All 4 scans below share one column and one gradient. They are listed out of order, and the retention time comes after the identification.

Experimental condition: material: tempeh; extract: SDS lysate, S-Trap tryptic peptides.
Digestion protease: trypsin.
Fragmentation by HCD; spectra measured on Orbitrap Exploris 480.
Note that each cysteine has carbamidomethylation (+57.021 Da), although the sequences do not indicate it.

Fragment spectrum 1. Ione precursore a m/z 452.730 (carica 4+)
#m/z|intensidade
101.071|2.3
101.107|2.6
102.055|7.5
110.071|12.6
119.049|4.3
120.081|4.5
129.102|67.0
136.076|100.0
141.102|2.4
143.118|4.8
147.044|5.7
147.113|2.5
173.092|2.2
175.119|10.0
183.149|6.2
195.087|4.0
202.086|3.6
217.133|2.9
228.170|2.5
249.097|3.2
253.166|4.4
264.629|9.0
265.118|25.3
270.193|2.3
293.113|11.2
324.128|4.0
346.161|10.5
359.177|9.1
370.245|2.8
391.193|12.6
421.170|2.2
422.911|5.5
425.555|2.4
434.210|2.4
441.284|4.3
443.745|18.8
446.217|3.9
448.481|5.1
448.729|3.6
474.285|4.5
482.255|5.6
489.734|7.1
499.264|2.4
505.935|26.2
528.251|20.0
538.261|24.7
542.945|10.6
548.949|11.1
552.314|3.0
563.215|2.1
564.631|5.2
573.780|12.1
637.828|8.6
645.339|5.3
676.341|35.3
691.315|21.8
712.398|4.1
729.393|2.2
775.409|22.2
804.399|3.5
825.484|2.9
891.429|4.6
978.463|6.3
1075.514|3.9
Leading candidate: YEAGIKAPSSIYHSER, 99%
Marked peaks:
  175.119 y1
  391.193 y3
  528.251 y4
  264.629 y4++
  691.315 y5
  346.161 y5++
  804.399 y6
  891.429 y7
  446.217 y7++
  978.463 y8
  489.734 y8++
  1075.514 y9
  538.261 y9++
  359.177 y9+++
  573.780 y10++
  637.828 y11++
  425.555 y11+++
  482.255 y13+++
  505.935 y14+++
  548.949 y15+++
  293.113 b2
  421.170 b4
  265.118 a2
  370.245 int(AGIK)
  101.107 imm. K
  102.055 imm. E
  110.071 imm. H
  136.076 imm. Y
Retention time: 45.2 min

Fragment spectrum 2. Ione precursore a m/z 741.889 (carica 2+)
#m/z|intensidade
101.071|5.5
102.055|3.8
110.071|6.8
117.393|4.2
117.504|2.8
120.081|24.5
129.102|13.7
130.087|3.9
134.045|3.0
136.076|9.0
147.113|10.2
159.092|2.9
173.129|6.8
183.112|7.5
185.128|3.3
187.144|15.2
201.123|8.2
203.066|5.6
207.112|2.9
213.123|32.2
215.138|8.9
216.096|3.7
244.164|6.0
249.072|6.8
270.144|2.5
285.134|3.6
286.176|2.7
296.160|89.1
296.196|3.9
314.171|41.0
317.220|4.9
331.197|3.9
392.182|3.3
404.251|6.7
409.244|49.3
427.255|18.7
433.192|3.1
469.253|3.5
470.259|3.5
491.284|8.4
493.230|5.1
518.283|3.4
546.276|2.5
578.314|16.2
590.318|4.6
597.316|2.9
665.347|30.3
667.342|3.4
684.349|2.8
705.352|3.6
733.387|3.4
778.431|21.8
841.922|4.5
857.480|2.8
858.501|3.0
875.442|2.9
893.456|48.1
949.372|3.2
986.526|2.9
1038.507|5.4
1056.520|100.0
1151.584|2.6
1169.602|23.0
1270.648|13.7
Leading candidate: [+42.0106]-AVTLYDLSSSSGLK, 99%
Marked peaks:
  147.113 y1
  317.220 y3
  404.251 y4
  491.284 y5
  578.314 y6
  665.347 y7
  778.431 y8
  893.456 y9
  1056.520 y10
  1169.602 y11
  1270.648 y12
  213.123 b2
  314.171 b3
  427.255 b4
  590.318 b5
  705.352 b6
  129.102 y1-H2O
  130.087 y1-NH3
  875.442 y9-H2O
  1038.507 y10-H2O
  1151.584 y11-H2O
  296.160 b3-H2O
  409.244 b4-H2O
  185.128 a2
  286.176 a3
  173.129 int(VT-CO)
  183.112 int(VT-H2O)
  187.144 int(TL-CO)
  201.123 int(VT)
  215.138 int(TL)
  392.182 int(LYD)
  493.230 int(TLYD)
  136.076 imm. Y
Probable second peptide in the scan: HFLAQSFNTNEDIAEKLQSPDDERKQIVTVEGGLSVISPK [z=6] - y2 244.164, b2 285.134, y3 331.197, b4 469.253, b5 597.316, b6 684.349
Retention time: 104.0 min

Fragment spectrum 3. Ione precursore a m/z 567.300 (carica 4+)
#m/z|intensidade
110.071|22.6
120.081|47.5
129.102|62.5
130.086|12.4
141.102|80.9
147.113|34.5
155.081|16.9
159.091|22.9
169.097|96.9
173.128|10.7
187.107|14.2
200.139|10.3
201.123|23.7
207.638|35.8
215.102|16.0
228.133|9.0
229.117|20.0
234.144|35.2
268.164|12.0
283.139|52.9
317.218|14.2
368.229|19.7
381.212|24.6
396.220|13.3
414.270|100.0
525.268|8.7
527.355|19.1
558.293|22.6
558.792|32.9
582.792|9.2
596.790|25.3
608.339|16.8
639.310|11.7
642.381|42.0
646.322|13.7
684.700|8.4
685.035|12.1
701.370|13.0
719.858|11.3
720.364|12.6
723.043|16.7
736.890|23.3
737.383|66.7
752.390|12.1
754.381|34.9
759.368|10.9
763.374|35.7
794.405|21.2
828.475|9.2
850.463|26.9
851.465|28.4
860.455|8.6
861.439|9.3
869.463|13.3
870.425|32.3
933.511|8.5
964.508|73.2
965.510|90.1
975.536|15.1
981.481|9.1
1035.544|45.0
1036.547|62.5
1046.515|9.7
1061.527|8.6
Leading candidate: VDWKETPQAHVFSVDLPGLK, 99%
Marked peaks:
  147.113 y1
  317.218 y3
  414.270 y4
  207.638 y4++
  527.355 y5
  642.381 y6
  828.475 y8
  869.463 y16++
  933.511 y17++
  684.700 y18+++
  723.043 y19+++
  215.102 b2
  759.368 b6
  596.790 b10++
  646.322 b11++
  719.858 b12++
  763.374 b13++
  870.425 b15++
  129.102 y1-H2O
  130.086 y1-NH3
  860.455 y16-H2O++
  187.107 a2
  268.164 int(LPG)
  110.071 imm. H
  120.081 imm. F
  159.091 imm. W
  685.035 y18+++ iso1
  720.364 b12++ iso1
Retention time: 82.9 min

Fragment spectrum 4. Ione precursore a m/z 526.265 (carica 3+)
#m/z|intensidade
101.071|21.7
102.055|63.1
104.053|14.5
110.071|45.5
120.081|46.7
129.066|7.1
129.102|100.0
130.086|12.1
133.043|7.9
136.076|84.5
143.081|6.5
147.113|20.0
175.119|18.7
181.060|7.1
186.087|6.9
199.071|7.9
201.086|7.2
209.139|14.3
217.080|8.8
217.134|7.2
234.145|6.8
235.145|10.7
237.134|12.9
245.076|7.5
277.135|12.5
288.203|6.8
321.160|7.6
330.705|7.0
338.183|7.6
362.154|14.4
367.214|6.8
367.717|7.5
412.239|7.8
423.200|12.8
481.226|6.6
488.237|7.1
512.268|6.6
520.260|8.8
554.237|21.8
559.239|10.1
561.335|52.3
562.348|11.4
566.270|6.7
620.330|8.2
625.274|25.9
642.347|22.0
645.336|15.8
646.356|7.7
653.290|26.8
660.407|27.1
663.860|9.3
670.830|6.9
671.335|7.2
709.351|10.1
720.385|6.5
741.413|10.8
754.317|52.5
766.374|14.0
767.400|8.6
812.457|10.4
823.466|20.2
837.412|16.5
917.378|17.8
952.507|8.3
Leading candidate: HVADMAEYVGQKTK, 99%
Marked peaks:
  147.113 y1
  561.335 y5
  660.407 y6
  330.705 y6++
  823.466 y7
  412.239 y7++
  952.507 y8
  670.830 y12++
  237.134 b2
  423.200 b4
  554.237 b5
  625.274 b6
  754.317 b7
  917.378 b8
  129.102 y1-H2O
  130.086 y1-NH3
  209.139 a2
  520.260 parent-H2O+++
  186.087 int(GQ)
  201.086 int(AE)
  101.071 imm. Q
  102.055 imm. E
  104.053 imm. M
  110.071 imm. H
  136.076 imm. Y
  671.335 y12++ iso1
Retention time: 43.0 min